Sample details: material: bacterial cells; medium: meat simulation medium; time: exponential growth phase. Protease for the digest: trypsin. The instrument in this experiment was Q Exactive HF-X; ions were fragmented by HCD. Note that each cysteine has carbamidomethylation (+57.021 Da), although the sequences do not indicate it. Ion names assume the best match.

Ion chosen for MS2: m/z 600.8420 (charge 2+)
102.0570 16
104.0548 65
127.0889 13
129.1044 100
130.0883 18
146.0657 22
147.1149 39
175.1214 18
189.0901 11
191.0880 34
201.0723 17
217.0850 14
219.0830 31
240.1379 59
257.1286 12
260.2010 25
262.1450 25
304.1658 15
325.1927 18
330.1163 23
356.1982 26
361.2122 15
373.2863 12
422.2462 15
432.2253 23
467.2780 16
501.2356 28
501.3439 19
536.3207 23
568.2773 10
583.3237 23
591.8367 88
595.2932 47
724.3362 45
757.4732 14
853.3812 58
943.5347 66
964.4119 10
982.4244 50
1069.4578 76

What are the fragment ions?
y1: 147.1149
y2: 260.2010
y3: 373.2863
y5: 501.3439
y7: 757.4732
y9: 943.5347
y10++: 536.3207
y1-H2O: 129.1044
y1-NH3: 130.0883
b2-H2O: 240.1379
a1: 102.0570
parent-H2O++: 591.8367
internal QGA: 257.1286

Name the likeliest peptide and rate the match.
#1 EKGEQQGALLK [firm]

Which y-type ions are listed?
y1, y2, y3, y5, y7, y9 and y10.

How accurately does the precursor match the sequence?
Theoretical m/z 600.8328; mass error +15.4 ppm.

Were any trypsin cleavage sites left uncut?
The peptide has 1, after K2.

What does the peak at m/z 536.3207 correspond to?
The ion y10++ gives the peak at m/z 536.3207; it corresponds to the last 10 residues (KGEQQGALLK), charge 2+.